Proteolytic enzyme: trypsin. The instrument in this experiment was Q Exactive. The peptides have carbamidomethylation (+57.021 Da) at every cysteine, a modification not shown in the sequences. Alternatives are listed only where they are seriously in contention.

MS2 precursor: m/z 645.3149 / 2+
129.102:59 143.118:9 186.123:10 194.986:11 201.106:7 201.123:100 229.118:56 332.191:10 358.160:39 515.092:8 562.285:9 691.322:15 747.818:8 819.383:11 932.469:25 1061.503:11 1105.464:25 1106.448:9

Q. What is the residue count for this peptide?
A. Its length is 12 residues.

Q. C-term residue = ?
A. The residue is lysine (K).

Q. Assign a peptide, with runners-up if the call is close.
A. {"DLELQETEAGGK": "99%"}

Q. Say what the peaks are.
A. 129.102 = y1-H2O, 186.123 = y2-H2O, 201.123 = a2, 229.118 = b2, 332.191 = y4, 358.160 = b3, 562.285 = y6, 691.322 = y7, 819.383 = y8, 932.469 = y9, 1061.503 = y10

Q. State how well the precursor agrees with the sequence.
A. The mass error is +0.4 ppm, as the calculated m/z is 645.3146.

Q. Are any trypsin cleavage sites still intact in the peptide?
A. There are none.